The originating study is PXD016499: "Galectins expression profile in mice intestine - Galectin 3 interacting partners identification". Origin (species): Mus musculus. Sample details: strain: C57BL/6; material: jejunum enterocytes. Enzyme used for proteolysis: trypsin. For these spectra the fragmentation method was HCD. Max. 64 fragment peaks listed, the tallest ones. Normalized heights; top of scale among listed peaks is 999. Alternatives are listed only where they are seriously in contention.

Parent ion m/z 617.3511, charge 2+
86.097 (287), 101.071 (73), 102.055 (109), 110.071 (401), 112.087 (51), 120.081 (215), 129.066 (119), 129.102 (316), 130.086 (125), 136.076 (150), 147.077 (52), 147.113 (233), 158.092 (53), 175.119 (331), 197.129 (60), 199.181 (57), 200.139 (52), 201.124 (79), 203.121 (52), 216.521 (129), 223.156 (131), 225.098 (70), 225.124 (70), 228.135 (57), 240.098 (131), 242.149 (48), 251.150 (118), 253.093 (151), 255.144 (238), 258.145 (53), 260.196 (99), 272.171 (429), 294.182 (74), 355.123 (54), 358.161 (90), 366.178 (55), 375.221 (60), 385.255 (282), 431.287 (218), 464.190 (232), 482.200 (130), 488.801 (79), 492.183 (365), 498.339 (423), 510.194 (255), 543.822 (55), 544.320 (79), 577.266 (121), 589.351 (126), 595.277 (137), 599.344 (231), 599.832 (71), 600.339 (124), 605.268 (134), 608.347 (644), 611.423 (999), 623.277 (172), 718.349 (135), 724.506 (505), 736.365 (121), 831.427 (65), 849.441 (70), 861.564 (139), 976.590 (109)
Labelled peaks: 175.12 y1, 272.17 y2, 385.26 y3, 498.34 y4, 611.42 y5, 724.51 y6, 861.56 y7, 431.29 y7++, 976.59 y8, 488.80 y8++, 510.19 b4, 623.28 b5, 736.37 b6, 849.44 b7, 158.09 y1-NH3, 255.14 y2-NH3, 543.82 y9-H2O++, 544.32 y9-NH3++, 240.10 b2-H2O, 355.12 b3-H2O, 492.18 b4-H2O, 605.27 b5-H2O, 718.35 b6-H2O, 831.43 b7-H2O, 102.06 a1, 482.20 a4, 608.35 p-H2O++, 223.16 HI-CO internal, 225.10 DH-CO internal, 251.15 HI internal, 253.09 DH internal, 366.18 DHI internal, 86.10 imm. L/I, 101.07 imm. Q, 110.07 imm. H, 112.09 imm. R-NH3
Putative peptide: EQDHIIIIPR (prob. 99%)
PTMs: none | Molecular formula: C55H92N16O16 | Calculated monoisotopic mass: 1232.6877 Da | Mass error: -0.1 ppm | Intensity explained: 70% | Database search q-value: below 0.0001 | Protein's organism: Mus musculus | Neutral mass: 1232.688 Da